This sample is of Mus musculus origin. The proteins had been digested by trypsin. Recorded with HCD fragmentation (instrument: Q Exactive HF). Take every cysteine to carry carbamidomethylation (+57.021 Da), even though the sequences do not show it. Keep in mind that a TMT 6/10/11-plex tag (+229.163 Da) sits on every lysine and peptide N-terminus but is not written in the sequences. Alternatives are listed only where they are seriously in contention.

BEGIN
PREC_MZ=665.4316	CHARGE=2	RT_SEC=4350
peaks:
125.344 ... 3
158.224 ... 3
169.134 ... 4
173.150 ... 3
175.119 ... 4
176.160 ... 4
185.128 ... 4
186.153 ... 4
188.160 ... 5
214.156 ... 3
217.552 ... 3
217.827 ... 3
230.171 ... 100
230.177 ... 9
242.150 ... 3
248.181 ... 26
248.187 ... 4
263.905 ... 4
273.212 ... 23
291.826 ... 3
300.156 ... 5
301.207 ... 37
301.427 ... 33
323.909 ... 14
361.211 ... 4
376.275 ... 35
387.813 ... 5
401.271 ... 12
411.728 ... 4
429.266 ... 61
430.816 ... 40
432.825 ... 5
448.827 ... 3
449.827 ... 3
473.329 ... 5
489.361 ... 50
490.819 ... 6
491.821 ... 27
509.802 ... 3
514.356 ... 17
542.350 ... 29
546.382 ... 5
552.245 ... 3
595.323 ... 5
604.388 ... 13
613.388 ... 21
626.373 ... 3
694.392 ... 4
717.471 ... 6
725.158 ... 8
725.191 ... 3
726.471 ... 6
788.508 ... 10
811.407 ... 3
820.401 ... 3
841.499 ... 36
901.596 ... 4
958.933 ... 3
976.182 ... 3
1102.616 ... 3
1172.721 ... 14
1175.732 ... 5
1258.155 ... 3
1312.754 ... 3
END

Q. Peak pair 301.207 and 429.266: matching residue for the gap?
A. The peaks are 128.059 apart, matching glutamine (Q) with residue mass 128.059.

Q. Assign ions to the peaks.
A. 376.275 -> y1 +K; 489.361 -> y2 +I; 604.388 -> y3 +D; 717.471 -> y4 +L; 788.508 -> y5 +A; 901.596 -> y6 +I; 301.207 -> b1 +A; 429.266 -> b2 +Q; 542.350 -> b3 +I; 613.388 -> b4 +A; 726.471 -> b5 +L; 841.499 -> b6 +D; 273.212 -> a1; 401.271 -> a2; 514.356 -> a3; 185.128 -> internal IA; 214.156 -> internal QI-CO; 242.150 -> internal QI; 300.156 -> internal ALD; 230.171 -> tag ion

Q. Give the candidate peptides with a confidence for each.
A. {"AQIALDIK": "firm"}

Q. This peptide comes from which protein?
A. Exosome RNA helicase MTR4 (Mtrex, Q9CZU3), residues 824 to 831.

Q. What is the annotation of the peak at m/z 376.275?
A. That's y1 at m/z 376.275, in other words the last residue (K), charge 1+.

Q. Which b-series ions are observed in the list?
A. b1, b2, b3, b4, b5 and b6.